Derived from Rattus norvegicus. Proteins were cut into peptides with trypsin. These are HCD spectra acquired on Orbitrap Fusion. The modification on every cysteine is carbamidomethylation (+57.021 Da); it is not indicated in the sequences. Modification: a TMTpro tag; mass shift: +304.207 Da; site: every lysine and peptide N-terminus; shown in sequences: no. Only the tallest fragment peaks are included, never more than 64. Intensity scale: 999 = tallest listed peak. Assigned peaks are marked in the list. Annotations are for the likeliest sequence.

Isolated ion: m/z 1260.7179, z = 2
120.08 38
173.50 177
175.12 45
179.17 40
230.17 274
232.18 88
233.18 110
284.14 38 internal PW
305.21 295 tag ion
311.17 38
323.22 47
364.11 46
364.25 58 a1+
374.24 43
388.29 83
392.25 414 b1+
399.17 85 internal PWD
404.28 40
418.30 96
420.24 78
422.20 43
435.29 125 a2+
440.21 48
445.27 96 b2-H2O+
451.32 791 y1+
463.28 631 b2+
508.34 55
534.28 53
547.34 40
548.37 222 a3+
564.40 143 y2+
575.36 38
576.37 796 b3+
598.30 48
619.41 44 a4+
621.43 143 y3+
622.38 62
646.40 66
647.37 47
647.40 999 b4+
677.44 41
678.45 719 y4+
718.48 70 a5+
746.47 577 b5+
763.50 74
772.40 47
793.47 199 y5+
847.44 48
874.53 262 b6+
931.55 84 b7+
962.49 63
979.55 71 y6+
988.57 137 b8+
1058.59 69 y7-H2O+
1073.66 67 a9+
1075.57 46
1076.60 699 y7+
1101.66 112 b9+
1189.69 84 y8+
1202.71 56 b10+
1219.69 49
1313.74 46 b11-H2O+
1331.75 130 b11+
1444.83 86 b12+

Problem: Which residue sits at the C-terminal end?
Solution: It is lysine (K).

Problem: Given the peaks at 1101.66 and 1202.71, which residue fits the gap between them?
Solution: Taking the difference yields 101.05, in agreement with threonine (T), residue mass 101.05.

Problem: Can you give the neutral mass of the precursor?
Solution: Evaluating 2 × (m/z − 1.00728) gives 2519.421 Da.

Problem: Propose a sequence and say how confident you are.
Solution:
- SAIAVQGGLTELPWDGGLK	0.99

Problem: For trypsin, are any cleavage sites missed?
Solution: Count: 0.